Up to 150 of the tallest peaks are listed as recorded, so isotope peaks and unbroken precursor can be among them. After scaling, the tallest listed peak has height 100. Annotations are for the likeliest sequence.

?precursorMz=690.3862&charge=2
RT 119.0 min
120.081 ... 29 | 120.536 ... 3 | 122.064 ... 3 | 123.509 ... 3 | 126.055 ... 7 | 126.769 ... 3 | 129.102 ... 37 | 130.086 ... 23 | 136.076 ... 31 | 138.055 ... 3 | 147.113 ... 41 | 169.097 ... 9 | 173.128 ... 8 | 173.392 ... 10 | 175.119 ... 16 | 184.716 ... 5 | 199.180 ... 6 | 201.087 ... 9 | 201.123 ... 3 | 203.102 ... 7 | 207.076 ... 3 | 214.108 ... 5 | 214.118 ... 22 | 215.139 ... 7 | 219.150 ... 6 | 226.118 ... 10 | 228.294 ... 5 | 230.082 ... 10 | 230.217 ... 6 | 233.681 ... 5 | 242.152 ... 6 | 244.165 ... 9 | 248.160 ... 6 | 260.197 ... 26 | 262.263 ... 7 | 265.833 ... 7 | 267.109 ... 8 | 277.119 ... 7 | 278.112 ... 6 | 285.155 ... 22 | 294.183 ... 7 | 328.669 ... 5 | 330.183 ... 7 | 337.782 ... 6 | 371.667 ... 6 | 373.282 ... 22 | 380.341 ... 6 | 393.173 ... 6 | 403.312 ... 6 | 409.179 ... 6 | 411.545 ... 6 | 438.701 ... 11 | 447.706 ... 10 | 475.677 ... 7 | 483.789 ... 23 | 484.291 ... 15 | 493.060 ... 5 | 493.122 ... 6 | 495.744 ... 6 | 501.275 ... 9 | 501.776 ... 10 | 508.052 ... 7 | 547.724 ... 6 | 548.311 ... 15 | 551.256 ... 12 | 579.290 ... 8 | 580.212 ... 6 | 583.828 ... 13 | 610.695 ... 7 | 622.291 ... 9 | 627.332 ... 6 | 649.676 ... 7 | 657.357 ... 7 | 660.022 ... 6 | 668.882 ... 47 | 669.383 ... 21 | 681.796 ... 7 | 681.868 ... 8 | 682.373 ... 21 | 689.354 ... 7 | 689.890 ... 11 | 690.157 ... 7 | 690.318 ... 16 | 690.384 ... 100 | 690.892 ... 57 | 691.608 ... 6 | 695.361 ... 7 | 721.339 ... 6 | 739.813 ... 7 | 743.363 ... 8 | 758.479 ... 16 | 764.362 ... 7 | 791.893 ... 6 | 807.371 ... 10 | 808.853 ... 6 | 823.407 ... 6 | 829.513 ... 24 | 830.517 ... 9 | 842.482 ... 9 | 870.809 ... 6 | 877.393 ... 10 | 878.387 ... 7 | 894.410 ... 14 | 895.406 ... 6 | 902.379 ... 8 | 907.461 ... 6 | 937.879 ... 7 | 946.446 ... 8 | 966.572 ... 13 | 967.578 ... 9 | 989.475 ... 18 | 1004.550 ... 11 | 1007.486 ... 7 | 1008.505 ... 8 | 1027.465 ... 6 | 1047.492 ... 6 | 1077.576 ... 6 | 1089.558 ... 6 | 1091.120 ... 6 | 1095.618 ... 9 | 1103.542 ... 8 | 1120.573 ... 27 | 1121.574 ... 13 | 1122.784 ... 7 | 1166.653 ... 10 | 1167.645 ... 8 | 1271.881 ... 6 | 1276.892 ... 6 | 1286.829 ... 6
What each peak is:
690.38: precursor^2
690.89: precursor^2 M+1
147.11: y_1
129.10: y_1-H2O
1120.57: b_11
260.20: y_2
829.51: y_8
483.79: y_9^2
130.09: y_1-NH3
214.12: b_2
285.16: b_3
373.28: y_3
989.48: b_10-H2O
758.48: y_7
484.29: y_9^2 M+1
548.31: y_10^2
894.41: b_9
583.83: y_11^2
966.57: y_9
1121.57: b_11 M+1
551.26: b_5
438.70: b_9-H2O^2
807.37: b_8
447.71: b_9^2
1166.65: y_11
622.29: b_6
830.52: y_8 M+1
1095.62: y_10
967.58: y_9 M+1
1103.54: b_11-NH3
681.87: precursor-NH3^2
1007.49: b_10
895.41: b_9 M+1
409.18: int(AEHA)
Peptide call: [+43.0058]-GIAEHAANSILIK [0.80]
Measured neutral mass: 1378.758 Da

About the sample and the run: Recorded for this sample: organism: human gut microbiota; material: fecal microbes (stool). Digested with trypsin. Spectra from Orbitrap Fusion, fragmentation method HCD.